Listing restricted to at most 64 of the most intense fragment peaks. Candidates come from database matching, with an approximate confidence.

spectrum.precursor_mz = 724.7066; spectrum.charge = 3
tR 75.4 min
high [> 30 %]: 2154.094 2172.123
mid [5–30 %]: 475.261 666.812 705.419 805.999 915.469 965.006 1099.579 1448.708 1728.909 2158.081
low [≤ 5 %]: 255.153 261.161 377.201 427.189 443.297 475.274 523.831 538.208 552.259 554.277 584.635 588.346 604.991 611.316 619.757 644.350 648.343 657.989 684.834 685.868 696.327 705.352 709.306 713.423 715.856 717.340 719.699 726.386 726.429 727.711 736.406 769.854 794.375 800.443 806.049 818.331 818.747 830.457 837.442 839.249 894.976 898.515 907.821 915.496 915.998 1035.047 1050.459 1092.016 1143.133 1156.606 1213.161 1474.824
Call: QDVTEEDFYKLVSGLTVTK (confidence 0.90)
Molecular formula: C97H154N22O34; Calculated mass: 2171.0998 Da; Precursor mass error: -0.8 ppm; Explained intensity: 23%; Bonds covered: 5 of 18; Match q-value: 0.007; Taxon: Bos taurus; Order taken from the database: Q1-D2, E6-V12, S13-K19
Explained peaks: 2172.12 is p+, 1728.91 is y15+, 705.42 is y7+, 965.01 is y17++, 915.47 is y16++, 427.19 is b4-NH3+, 619.76 is b10-NH3++, 800.44 is y14++

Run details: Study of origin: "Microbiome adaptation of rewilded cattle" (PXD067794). Taxon: Bos taurus. The sample: material: feces; setting: rewilded free-ranging herd, forest and coastal foraging; extract: microbial cell protein, in-gel tryptic digest. Digestion: trypsin. The measurements were made on timsTOF Pro.